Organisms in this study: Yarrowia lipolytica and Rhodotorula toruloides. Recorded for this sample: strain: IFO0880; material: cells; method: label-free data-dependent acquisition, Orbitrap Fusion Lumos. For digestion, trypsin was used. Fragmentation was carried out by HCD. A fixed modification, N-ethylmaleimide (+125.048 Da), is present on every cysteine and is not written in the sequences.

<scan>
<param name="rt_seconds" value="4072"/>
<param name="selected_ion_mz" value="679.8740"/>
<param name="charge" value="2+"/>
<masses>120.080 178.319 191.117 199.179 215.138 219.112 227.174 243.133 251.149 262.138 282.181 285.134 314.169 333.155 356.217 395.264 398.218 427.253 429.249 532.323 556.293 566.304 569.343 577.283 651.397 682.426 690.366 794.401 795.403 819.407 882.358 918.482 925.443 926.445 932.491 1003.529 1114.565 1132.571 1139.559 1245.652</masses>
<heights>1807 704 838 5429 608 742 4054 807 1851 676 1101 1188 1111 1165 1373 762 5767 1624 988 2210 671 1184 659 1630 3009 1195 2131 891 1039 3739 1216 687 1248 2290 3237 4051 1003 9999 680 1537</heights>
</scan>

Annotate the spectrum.
262.138 [y2], 577.283 [y5], 690.366 [y6], 819.407 [y7], 932.491 [y8], 1003.529 [y9], 1132.571 [y10], 1245.652 [y11], 227.174 [b2], 356.217 [b3], 427.253 [b4], 1114.565 [y10-H2O], 199.179 [a2], 215.138 [int(LE-CO)], 243.133 [int(LE)], 314.169 [int(LEA)]

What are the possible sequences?
ILEALEISEVDK - 0.99

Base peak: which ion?
That's y10 at m/z 1132.571, in other words the last 10 residues (EALEISEVDK), charge 1+.

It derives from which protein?
BY PROTMAP: gi|342319659|gb|EGU11606.1| WD-repeat-containing protein [Rhodotorula glutinis ATCC 204091] (FGENESH: predicted gene_6.259, A0A0K3CJV1, Rhodotorula toruloides), residues 814 to 825 (other genes whose proteins hold it: 1).